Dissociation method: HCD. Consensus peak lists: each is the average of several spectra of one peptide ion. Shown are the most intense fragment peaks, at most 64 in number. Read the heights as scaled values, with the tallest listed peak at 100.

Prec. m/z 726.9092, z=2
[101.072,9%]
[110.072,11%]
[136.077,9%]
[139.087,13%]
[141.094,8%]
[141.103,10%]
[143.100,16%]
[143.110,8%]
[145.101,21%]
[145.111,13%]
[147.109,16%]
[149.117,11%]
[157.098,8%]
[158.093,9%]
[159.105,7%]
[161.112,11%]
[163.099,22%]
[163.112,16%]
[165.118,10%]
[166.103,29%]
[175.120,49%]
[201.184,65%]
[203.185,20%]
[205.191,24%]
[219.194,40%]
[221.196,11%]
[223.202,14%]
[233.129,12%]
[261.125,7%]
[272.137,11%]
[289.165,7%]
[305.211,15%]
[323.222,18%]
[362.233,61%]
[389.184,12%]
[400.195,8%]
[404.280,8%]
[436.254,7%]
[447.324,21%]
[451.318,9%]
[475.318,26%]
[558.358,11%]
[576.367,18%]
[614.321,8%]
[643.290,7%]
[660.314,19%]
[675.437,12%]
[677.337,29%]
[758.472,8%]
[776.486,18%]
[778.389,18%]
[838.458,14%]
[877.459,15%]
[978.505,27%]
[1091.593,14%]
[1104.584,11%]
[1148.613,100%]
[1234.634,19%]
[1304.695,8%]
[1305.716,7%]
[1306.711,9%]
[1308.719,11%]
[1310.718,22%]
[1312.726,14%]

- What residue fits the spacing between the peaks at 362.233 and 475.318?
  The step is 113.085; leucine or isoleucine (L/I) has residue mass 113.084 and matches it.

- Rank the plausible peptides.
  (itraq8)-GLTVTPYQNR
Confidence in the match: secure
Not ruled out: nothing close

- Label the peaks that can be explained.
  imm. Q = 101.07, imm. Y = 136.08, y1-NH3 = 158.09, y1 = 175.12, y2-NH3 = 272.14, y2 = 289.17, intact tag = 305.21, b1 = 362.23, int(PYQ) = 389.18, y3-NH3 = 400.20, a2 = 447.32, b2 = 475.32, b3-H2O = 558.36, b3 = 576.37, y5-NH3 = 660.31, b4 = 675.44, y5 = 677.34, b5-H2O = 758.47, b5 = 776.49, y6 = 778.39, y7 = 877.46, y8 = 978.51, y9 = 1091.59

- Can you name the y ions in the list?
  y1, y2, y5, y6, y7, y8 and y9.